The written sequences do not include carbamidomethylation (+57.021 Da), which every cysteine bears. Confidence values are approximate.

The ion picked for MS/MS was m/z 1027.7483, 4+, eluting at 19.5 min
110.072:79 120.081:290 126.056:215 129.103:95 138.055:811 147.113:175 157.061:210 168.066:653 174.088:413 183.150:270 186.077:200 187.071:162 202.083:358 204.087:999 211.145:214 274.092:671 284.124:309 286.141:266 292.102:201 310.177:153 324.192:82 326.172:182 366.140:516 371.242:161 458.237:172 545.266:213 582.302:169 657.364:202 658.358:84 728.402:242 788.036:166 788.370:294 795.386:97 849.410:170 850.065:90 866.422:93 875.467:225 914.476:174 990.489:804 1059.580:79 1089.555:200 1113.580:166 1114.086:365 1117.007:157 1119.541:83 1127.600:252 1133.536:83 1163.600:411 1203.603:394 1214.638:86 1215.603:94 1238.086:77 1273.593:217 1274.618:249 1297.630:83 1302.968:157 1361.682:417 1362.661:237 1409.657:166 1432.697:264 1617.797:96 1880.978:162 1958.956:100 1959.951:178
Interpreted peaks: 110.072 = imm(H), 120.081 = imm(F), 129.103 = y1-H2O, 147.113 = y1, 174.088 = a2, 202.083 = b2, 286.141 = int(DLG), 310.177 = y2, 326.172 = int(PLD), 657.364 = y5, 728.402 = y6, 875.467 = y7, 990.489 = y8, 1089.555 = y9, 1203.603 = y10, 1273.593 = b23-NH3^2+, 1274.618 = y11, 1302.968 = y35^3+, 1361.682 = y12, 1432.697 = y13
Candidate: NSPLDEENLTQENQDRGTHVDLGLASANVDFAFSLYK, probability 90%
PTMs: none
Formula: C177H271N49O64
Monoisotopic mass: 4106.9457 Da
Share of listed intensity explained: 34%
Bond coverage: 12 of 36
Organism: Homo sapiens
Measured neutral mass: 4106.964 Da
Stretches of unproven order: N1-S2, P3-L24, F33-L35

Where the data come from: Sampled organism(s): Homo sapiens. Experimental condition: material: serum. Fragmentation method: HCD.